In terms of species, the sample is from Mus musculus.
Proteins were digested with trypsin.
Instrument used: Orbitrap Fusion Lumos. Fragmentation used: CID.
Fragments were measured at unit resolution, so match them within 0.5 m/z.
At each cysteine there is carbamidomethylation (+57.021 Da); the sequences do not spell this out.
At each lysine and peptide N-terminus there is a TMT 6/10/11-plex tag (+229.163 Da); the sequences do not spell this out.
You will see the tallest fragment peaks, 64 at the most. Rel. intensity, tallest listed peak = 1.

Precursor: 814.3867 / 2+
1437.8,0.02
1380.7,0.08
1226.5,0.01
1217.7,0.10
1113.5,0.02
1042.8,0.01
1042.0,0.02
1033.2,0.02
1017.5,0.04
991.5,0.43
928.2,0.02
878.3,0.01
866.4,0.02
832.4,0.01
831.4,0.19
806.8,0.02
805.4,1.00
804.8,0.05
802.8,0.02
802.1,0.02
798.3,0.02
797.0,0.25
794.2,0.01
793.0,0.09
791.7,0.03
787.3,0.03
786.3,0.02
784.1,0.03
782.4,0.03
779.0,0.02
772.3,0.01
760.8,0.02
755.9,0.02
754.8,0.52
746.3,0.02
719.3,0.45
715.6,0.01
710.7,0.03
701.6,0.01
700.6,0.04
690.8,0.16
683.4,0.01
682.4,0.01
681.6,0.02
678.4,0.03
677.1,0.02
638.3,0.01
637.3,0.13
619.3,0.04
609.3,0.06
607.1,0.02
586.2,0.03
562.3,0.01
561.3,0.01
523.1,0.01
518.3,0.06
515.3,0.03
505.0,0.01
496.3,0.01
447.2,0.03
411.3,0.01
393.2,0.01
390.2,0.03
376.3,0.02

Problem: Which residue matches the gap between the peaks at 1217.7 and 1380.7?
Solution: The difference is 163.0, which corresponds to tyrosine (Y), residue mass 163.1.

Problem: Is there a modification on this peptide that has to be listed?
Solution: None to report.

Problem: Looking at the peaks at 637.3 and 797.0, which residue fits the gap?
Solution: The gap is 159.7, which matches cysteine (C) with carbamidomethylation, residue mass 160.0.

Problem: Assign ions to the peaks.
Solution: 515.3 (b3), 586.2 (b4), 619.3 (y6-H2O), 637.3 (y6), 638.3 (y6+i), 700.6 (b5), 701.6 (b5+i), 797.0 (y7), 805.4 (p-H2O²⁺), 831.4 (b6), 832.4 (b6+i), 991.5 (b7), 1113.5 (y10), 1217.7 (b9), 1380.7 (b10)

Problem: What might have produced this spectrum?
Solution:
* ATIANMCPEYGAT: 0.99

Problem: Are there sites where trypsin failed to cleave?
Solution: No missed cleavages.

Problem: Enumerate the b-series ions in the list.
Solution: b3, b4, b5, b6, b7, b9 and b10.

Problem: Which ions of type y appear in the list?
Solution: y6, y7 and y10.

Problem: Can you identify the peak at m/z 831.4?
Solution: m/z 831.4: b6, the first 6 residues (ATIANM), charge 1+.